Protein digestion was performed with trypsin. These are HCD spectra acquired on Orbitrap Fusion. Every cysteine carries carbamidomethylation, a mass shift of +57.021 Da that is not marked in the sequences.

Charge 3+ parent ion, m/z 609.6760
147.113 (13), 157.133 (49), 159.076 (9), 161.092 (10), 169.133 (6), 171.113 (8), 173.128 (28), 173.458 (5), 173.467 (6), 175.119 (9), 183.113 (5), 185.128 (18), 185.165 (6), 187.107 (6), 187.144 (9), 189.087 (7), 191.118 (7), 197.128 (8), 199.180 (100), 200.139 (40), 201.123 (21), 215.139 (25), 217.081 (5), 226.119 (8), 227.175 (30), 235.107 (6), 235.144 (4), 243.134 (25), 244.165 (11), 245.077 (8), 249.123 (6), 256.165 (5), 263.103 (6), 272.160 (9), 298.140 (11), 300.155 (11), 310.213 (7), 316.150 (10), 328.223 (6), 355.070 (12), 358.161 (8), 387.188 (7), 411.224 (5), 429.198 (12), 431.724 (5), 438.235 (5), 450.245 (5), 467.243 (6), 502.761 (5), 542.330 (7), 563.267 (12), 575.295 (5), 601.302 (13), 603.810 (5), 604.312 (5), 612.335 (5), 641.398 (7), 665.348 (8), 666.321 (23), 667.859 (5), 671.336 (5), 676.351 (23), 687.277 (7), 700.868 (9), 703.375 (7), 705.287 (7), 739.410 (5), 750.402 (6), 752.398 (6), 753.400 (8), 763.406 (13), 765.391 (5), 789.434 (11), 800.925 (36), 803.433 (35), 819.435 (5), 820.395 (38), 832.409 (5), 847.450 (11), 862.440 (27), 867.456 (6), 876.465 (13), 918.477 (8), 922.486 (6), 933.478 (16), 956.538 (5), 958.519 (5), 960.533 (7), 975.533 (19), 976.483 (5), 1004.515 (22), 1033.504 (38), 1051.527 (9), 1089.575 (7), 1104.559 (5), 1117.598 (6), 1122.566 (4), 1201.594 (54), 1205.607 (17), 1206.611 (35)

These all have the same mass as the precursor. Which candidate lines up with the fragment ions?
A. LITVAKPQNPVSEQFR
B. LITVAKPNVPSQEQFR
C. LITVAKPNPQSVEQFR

It is A, LITVAKPQNPVSEQFR. b and y ions matched in the spectrum: 15 for A, 11 for B and 12 for C.

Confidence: 99%
Assignments:
175.119  y1+
450.245  y3+
666.321  y5+
765.391  y6+
862.440  y7+
431.724  y7++
976.483  y8+
1201.594  y10+
601.302  y10++
665.348  y11++
700.868  y12++
750.402  y13++
800.925  y14++
227.175  b2+
328.223  b3+
310.213  b3-H2O+
199.180  a2+
272.160  int TVA
298.140  int VSE-H2O
316.150  int VSE